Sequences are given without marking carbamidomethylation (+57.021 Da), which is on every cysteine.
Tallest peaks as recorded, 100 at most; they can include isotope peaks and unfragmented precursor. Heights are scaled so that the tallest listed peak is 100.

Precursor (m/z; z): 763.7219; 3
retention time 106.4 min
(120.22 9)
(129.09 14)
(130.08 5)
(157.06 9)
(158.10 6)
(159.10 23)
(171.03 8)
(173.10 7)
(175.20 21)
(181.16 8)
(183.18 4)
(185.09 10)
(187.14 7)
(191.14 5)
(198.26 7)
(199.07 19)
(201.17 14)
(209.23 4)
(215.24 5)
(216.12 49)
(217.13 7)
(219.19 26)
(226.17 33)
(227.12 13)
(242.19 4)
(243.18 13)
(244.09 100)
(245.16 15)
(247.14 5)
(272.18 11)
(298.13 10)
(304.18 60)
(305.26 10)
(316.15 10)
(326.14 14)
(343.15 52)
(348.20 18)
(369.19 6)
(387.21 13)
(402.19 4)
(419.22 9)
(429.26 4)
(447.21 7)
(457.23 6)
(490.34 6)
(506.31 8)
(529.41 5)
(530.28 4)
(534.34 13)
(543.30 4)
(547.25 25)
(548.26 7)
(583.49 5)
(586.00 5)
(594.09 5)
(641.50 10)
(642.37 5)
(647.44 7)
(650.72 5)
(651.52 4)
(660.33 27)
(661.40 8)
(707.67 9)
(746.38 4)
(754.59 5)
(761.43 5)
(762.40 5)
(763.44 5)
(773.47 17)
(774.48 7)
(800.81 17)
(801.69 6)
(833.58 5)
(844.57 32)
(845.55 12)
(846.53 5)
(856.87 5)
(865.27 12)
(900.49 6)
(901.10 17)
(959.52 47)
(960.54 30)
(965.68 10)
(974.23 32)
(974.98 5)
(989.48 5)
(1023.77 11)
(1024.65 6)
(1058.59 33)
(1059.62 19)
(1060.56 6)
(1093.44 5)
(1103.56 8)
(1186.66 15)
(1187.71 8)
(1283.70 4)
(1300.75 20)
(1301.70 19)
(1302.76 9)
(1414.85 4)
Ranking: {"NEVFAEWINKVDALIQDER": 0.99}
Mods: none | Formula: C102H157N27O33 | Theoretical neutral mass: 2288.1437 Da | Intensity explained: 65% | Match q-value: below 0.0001 | Residues the ladder does not order: N1-E2
Explained peaks: F immonium 120.22; y1-H2O 157.06; W immonium 159.10; y1 175.20; a2 216.12; b2-H2O 226.17; b2 244.09; y2 304.18; b3-NH3 326.14; b3 343.15; y6++ 387.21; y3-NH3 402.19; y3 419.22; b4 490.34; y13+++ 534.34; y4 547.25; y4 13C 548.26; y10++ 594.09; y5 660.33; y5 13C 661.40; y12++ 707.67; y6 773.47; y6 13C 774.48; y13++ 800.81; y7 844.57; y7 13C 845.55; y14++ 865.27; y15++ 900.49; y8 959.52; y8 13C 960.54; y16++ 974.23; b8 989.48; y17++ 1023.77; y9 1058.59; y9 13C 1059.62; b9 1103.56; y10 1186.66; y10 13C 1187.71; y11-NH3 1283.70; y11 1300.75; y11 13C 1301.70

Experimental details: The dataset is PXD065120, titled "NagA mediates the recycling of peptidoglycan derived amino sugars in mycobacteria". Derived from Mycolicibacterium smegmatis. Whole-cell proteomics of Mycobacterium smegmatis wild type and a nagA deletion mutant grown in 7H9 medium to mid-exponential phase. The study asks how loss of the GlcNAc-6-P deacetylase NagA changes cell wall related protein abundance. Recorded for this sample: material: whole cells; medium: Middlebrook 7H9; time: mid-exponential phase (OD600 0.8); genotype: wild type. Enzymatic digestion was performed using trypsin. Instrument of acquisition: Orbitrap Fusion. Fragments were measured at unit resolution, so match them within 0.5 m/z.